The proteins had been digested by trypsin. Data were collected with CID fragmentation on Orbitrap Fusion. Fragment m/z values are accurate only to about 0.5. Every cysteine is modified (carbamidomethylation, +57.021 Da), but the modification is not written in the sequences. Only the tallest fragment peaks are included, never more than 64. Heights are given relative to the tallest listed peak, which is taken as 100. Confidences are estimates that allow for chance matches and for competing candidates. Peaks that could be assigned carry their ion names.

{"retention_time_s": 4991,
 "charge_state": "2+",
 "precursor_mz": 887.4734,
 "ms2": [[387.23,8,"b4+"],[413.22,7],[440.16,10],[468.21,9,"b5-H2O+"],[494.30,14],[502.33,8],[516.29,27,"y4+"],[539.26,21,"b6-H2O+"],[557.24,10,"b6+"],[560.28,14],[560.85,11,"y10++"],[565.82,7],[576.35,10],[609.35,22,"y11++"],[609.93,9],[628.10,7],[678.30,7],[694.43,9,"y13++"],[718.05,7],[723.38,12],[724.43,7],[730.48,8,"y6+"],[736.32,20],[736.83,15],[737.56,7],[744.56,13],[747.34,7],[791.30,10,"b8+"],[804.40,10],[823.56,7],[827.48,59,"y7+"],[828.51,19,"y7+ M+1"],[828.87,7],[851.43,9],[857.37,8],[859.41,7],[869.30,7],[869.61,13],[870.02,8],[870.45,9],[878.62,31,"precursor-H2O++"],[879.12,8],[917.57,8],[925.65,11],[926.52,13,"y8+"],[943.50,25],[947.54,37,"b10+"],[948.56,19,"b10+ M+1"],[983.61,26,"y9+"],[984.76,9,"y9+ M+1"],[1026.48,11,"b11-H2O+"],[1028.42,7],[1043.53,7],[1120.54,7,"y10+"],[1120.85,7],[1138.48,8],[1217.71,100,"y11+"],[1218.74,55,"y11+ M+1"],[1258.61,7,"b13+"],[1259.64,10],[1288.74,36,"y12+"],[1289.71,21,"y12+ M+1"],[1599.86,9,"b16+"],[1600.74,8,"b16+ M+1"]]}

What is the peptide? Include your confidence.
#1 GTEVVAPHGVPVDLLDR (prob. 0.99)

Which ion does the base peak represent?
Peak at m/z 1217.71, assigned y11+: the last 11 residues (PHGVPVDLLDR), charge 1+.